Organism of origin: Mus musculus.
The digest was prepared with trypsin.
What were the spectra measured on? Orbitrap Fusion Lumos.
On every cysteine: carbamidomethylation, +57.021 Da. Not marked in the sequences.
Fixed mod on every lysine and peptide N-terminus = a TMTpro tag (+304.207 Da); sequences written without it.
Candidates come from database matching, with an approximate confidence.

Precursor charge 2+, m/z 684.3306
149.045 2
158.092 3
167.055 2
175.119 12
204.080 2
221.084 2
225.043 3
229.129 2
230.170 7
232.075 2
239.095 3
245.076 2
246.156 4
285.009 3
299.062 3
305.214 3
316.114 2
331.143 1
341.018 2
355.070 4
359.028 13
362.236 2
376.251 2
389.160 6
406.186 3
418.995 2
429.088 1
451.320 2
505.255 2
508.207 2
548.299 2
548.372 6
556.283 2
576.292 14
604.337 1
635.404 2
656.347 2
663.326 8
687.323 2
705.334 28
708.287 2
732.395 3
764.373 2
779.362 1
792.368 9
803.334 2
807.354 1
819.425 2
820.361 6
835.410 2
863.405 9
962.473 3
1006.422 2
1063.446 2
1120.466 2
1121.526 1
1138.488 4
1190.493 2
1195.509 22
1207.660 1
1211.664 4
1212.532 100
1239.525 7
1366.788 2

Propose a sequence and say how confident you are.
- GGEDEAVCAR, 0.99

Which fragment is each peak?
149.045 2 ?
158.092 3 y1-NH3+
167.055 2 ?
175.119 12 y1+
204.080 2 ?
221.084 2 ?
225.043 3 ?
229.129 2 y2-NH3+
230.170 7 ?
232.075 2 ?
239.095 3 ?
245.076 2 ?
246.156 4 y2+
285.009 3 ?
299.062 3 ?
305.214 3 cleaved tag
316.114 2 DEA internal
331.143 1 AVC internal
341.018 2 ?
355.070 4 ?
359.028 13 ?
362.236 2 b1+
376.251 2 ?
389.160 6 y3-NH3+
406.186 3 y3+
418.995 2 ?
429.088 1 ?
451.320 2 ?
505.255 2 y4+
508.207 2 ?
548.299 2 b3+
548.372 6 ?
556.283 2 ?
576.292 14 y5+
604.337 1 ?
635.404 2 ?
656.347 2 ?
663.326 8 b4+
687.323 2 y6-H2O+
705.334 28 y6+
708.287 2 ?
732.395 3 ?
764.373 2 a5+
779.362 1 ?
792.368 9 b5+
803.334 2 y7-NH3+
807.354 1 ?
819.425 2 ?
820.361 6 y7+
835.410 2 a6+
863.405 9 b6+
962.473 3 b7+
1006.422 2 y9+
1063.446 2 ?
1120.466 2 ?
1121.526 1 ?
1138.488 4 ?
1190.493 2 ?
1195.509 22 ?
1207.660 1 ?
1211.664 4 ?
1212.532 100 ?
1239.525 7 ?
1366.788 2 ?
Probably co-isolated: GNQQSPK, 2+, precursor 683.90. Ions: y1+ 451.320, y2+ 548.372, b3+ 604.337, y3+ 635.404, b4+ 732.395, b5+ 819.425